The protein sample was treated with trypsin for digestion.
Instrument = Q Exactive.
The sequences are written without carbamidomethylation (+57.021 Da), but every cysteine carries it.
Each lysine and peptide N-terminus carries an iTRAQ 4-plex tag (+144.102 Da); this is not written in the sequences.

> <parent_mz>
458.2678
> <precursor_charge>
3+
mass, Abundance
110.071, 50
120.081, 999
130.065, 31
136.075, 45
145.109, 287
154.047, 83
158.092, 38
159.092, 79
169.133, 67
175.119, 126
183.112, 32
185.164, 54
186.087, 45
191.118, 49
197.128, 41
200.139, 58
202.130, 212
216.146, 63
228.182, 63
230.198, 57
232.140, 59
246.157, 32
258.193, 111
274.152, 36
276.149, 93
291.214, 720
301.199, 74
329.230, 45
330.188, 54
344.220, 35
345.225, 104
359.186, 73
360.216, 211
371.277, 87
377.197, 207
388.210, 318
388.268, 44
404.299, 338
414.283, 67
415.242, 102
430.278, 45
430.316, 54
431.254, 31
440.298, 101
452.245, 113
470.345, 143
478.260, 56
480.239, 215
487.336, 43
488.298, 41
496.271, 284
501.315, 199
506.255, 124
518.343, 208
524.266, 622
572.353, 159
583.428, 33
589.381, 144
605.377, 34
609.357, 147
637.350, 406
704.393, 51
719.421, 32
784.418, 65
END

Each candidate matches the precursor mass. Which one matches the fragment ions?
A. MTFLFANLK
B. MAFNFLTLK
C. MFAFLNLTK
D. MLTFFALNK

MTFLFANLK, labeled A. The counts of b and y ions that match are 9 for A, 3 for B, 2 for C and 6 for D.

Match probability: 99%
Fragment ions: 120.081 is imm. F, 291.214 is y1, 524.266 is b3, 637.350 is b4, 404.299 is y2, 145.109 is cleaved tag, 496.271 is a3, 360.216 is y5-NH3++, 518.343 is y3, 377.197 is b2, 501.315 is y3-NH3, 572.353 is y4-NH3, 609.357 is a4, 589.381 is y4, 506.255 is b3-H2O, 276.149 is b1, 359.186 is b2-H2O, 784.418 is b5, 186.087 is internal AN, 158.092 is internal AN-CO, 719.421 is y5-NH3